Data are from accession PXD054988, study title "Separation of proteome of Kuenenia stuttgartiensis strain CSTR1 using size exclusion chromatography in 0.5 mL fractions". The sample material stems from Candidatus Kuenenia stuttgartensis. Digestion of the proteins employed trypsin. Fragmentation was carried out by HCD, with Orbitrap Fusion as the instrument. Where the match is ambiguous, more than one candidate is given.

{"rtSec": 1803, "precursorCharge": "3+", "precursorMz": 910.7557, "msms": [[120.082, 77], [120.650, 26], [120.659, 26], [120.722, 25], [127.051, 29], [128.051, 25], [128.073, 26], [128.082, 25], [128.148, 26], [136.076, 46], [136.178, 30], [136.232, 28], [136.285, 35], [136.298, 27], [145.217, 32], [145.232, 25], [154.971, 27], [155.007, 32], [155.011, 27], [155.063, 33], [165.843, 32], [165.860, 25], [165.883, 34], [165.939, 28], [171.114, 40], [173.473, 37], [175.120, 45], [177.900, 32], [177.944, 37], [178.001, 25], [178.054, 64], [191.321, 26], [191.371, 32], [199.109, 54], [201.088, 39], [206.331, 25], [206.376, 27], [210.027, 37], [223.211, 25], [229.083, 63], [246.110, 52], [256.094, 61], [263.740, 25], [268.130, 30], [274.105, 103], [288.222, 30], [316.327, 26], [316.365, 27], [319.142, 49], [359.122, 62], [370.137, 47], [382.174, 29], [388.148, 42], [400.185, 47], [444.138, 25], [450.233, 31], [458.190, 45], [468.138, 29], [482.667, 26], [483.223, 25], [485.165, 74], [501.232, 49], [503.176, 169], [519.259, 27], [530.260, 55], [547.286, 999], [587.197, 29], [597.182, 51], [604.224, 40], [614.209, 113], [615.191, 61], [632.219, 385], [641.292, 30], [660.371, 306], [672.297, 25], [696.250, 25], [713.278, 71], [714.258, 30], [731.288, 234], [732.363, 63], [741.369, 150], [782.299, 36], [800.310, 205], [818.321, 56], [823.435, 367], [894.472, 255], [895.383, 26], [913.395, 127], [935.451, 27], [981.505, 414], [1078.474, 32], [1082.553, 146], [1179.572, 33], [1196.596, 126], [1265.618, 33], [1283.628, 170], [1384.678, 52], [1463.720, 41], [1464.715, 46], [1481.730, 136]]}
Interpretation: [Carbamidomethyl]-DTNDEVSLFGNPTSNTSAYLPSSTR (moderate)
Precursor neutral mass: 2729.245 Da
Peaks accounted for:
mz,ion
175.120,y1+
450.233,y4+
547.286,y5+
660.371,y6+
823.435,y7+
894.472,y8+
981.505,y9+
1082.553,y10+
1196.596,y11+
1283.628,y12+
1384.678,y13+
1481.730,y14+
741.369,y14++
274.105,b2+
388.148,b3+
503.176,b4+
632.219,b5+
731.288,b6+
818.321,b7+
1078.474,b9+
530.260,y5-NH3+
1179.572,y11-NH3+
1265.618,y12-H2O+
1463.720,y14-H2O+
1464.715,y14-NH3+
732.363,y14-H2O++
256.094,b2-H2O+
370.137,b3-H2O+
485.165,b4-H2O+
614.209,b5-H2O+
615.191,b5-NH3+
713.278,b6-H2O+
714.258,b6-NH3+
800.310,b7-H2O+
913.395,b8-H2O+
246.110,a2+
604.224,a5+
171.114,int. PT-CO
199.109,int. PT
319.142,int. FGN
359.122,int. NDE
400.185,int. NPTS
458.190,int. NDEV
501.232,int. PTSNT
120.082,imm(F)
136.076,imm(Y)